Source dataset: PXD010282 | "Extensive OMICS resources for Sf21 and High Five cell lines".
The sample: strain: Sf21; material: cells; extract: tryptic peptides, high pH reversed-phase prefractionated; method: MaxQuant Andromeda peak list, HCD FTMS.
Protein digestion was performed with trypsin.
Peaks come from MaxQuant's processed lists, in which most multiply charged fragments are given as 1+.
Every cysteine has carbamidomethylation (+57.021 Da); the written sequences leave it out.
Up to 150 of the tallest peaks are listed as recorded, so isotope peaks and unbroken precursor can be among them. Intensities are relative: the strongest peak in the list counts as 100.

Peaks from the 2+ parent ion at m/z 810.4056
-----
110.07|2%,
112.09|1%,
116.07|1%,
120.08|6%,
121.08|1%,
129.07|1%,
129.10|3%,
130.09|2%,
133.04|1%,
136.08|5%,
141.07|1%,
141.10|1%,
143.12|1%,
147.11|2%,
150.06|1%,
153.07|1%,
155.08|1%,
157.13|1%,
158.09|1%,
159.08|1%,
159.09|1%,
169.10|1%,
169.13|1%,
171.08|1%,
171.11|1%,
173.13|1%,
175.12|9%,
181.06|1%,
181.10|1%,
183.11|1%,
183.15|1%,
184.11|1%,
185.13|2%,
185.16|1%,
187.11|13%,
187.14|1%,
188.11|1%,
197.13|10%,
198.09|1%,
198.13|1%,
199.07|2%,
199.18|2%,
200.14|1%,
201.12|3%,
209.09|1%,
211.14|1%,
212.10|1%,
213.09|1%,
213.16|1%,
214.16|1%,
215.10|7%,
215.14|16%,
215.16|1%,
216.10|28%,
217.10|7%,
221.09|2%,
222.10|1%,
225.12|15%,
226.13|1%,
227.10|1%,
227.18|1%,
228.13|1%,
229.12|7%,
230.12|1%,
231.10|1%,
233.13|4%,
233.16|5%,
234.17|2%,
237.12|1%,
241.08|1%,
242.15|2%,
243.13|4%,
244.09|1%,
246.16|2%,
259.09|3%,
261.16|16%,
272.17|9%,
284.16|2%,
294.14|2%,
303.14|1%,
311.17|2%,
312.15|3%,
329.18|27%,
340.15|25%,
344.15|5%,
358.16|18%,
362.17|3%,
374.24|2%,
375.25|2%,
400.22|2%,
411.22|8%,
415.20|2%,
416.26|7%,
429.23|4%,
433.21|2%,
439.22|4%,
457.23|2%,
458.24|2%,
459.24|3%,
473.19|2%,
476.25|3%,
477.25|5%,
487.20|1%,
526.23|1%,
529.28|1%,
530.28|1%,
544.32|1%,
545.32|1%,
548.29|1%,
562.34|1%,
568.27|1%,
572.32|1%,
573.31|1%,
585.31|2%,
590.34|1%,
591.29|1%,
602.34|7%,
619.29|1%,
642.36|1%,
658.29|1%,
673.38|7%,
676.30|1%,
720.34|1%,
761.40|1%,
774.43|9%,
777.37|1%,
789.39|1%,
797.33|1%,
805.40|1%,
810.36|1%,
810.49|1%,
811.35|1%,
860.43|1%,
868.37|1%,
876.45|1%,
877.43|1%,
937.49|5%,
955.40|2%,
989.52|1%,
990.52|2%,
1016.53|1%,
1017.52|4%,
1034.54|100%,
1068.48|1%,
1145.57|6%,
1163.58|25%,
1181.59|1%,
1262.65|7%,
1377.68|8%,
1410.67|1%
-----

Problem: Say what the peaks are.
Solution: 175.12 -> y1 +R, 246.16 -> y2 +A, 416.26 -> y4 +GL, 602.34 -> y5 +W, 673.38 -> y6 +A, 774.43 -> y7 +T, 937.49 -> y8 +Y, 1034.54 -> y9 +P, 1163.58 -> y10 +E, 1262.65 -> y11 +V, 1377.68 -> y12 +D, 243.13 -> b2 +EL, 358.16 -> b3 +D, 457.23 -> b4 +V, 158.09 -> y1-NH3, 585.31 -> y5-NH3, 1016.53 -> y9-H2O, 1017.52 -> y9-NH3, 1145.57 -> y10-H2O, 225.12 -> b2-H2O, 340.15 -> b3-H2O, 439.22 -> b4-H2O, 568.27 -> b5-H2O, 215.14 -> a2, 429.23 -> a4, 143.12 -> GL-CO internal, 157.13 -> LA-CO internal, 171.11 -> GL internal, 185.13 -> LA internal, 187.11 -> DV-CO internal, 201.12 -> LD-CO internal, 209.09 -> EP-H2O internal, 215.10 -> DV internal, 227.10 -> EP internal, 229.12 -> LD internal, 242.15 -> GLA internal, 344.15 -> DVE internal, 362.17 -> PYT internal, 433.21 -> PYTA internal, 619.29 -> PYTAW internal, 676.30 -> PYTAWG internal, 112.09 -> immonium R-NH3, 136.08 -> immonium Y, 159.09 -> immonium W, 188.11 -> DV-CO internal 13C, 226.13 -> b2-H2O 13C, 230.12 -> LD internal 13C

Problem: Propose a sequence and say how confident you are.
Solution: ELDVEPYTAWGLAR
Confidence: almost certain, 99%
Not ruled out: -